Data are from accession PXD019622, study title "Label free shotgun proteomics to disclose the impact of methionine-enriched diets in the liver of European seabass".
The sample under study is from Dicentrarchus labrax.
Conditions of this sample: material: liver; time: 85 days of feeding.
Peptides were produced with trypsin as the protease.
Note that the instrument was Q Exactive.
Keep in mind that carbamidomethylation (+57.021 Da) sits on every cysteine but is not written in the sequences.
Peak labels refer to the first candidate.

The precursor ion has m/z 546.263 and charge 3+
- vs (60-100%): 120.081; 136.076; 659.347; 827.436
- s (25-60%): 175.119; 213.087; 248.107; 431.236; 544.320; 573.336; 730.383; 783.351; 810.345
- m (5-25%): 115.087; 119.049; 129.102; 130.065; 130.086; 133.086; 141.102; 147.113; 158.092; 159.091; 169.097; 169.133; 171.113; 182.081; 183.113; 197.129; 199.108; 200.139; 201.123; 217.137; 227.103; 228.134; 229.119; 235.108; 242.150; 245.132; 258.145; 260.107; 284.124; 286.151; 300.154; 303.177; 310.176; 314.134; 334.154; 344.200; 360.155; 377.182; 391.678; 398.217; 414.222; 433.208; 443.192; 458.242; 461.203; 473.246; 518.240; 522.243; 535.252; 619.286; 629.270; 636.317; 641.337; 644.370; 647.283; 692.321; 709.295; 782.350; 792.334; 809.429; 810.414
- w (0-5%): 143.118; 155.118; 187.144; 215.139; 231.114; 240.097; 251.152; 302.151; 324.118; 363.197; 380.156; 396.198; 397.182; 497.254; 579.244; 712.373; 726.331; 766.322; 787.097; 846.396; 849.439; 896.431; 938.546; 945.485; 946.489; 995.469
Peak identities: y1 +R = 175.119 | y2 +Q = 303.177 | y3 +Q = 431.236 | y4 +L = 544.320 | y5 +D = 659.347 | y6 +A = 730.383 | y7 +P = 827.436 | y7++ = 414.222 | b2 +TP = 199.108 | b3 +D = 314.134 | b4 +F = 461.203 | b5 +W = 647.283 | b6 +Y = 810.345 | y1-NH3 = 158.092 | y2-NH3 = 286.151 | y5-H2O = 641.337 | y6-H2O = 712.373 | y7-H2O = 809.429 | y7-NH3 = 810.414 | b4-H2O = 443.192 | b5-H2O = 629.270 | b6-H2O = 792.334 | a2 = 171.113 | a4 = 433.208 | a5 = 619.286 | a6 = 782.350 | internal-PA-CO = 141.102 | internal-PA = 169.097 | internal-DL-CO = 201.123 | internal-PD = 213.087 | internal-DL = 229.119 | internal-LQ = 242.150 | internal-PAD = 284.124 | internal-ADL = 300.154 | internal-FW = 334.154 | internal-PDF = 360.155 | internal-WYPA = 518.240 | internal-PDFWY = 709.295 | Imm-F = 120.081 | Imm-Y = 136.076 | Imm-W = 159.091
Top candidate: TPDFWYPADLQQR, almost certain, 99%
Modifications: none
Elemental formula: C76H105N19O22
Calculated mass: 1635.7682 Da
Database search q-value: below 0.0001
From protein: glutathione transferase (gstt1b, A0A8C4EVK3)
Residues: 106-118
Neutral mass: 1635.767 Da